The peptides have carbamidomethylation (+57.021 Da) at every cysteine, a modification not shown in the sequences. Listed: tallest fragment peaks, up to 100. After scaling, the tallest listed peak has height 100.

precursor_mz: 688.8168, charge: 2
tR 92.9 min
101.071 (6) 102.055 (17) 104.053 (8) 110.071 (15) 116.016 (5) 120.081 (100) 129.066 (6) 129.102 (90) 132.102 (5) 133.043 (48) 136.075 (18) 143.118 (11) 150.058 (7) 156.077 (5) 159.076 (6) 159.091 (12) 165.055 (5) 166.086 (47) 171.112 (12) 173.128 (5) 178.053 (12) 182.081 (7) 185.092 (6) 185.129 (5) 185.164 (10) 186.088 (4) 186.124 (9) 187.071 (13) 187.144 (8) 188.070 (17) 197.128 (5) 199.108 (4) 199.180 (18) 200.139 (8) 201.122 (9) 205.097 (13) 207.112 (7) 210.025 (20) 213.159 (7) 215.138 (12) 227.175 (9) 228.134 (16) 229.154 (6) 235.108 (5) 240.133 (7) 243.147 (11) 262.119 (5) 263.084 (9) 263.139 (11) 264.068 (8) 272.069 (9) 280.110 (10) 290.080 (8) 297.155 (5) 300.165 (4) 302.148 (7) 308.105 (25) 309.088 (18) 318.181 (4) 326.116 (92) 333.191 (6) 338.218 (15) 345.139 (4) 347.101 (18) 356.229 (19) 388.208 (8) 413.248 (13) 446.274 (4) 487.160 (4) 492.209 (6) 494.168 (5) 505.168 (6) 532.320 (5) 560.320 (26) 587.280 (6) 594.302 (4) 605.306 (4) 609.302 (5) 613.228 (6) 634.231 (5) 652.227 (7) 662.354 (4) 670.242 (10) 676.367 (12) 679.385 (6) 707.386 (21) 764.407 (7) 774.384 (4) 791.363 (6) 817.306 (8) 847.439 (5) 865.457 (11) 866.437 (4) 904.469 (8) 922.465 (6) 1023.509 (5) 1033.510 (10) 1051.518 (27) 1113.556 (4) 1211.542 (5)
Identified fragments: 102.055 = E immonium | 120.081 = F immonium | 133.043 = C(cam) immonium | 166.086 = y1 | 243.147 = b3 | 308.105 = y2-H2O | 318.181 = LGF internal | 326.116 = y2 | 338.218 = b4-H2O | 345.139 = GTGE internal | 347.101 = GEC internal | 356.229 = b4 | 413.248 = b5 | 446.274 = KLGF internal | 494.168 = y4-H2O | 532.320 = a6 | 560.320 = b6 | 613.228 = y5 | 652.227 = y6-H2O | 670.242 = y6 | 707.386 = b7 | 764.407 = b8 | 817.306 = y7 | 847.439 = b9-H2O | 865.457 = b9 | 904.469 = b10-H2O | 922.465 = b10 | 1033.510 = b11-H2O | 1051.518 = b11 | 1211.542 = b12
Possible sequences: {"GGKLGFFGTGECF": "99%"}
PTMs: only the fixed ones
Elemental formula: C63H89N15O18S
Mass error: -2.9 ppm
Backbone bonds with an ion: 10 of 12
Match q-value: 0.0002
Protein match: TBC1 domain family member 24 (TBC1D24, Q9ULP9)
Protein positions: 419-431
Order not shown by the fragments: G1-K3

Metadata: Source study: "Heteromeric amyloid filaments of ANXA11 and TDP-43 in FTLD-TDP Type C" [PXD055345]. This sample is of Homo sapiens origin. Recorded for this sample: material: prefrontal cortex, sarkosyl-insoluble filament extract; clinical group: FTLD-TDP type C; extract: sarkosyl-insoluble, chymotrypsin digest; fraction: 1. Proteins were subjected to digestion with chymotrypsin. Spectra were recorded on Q Exactive Plus using HCD fragmentation.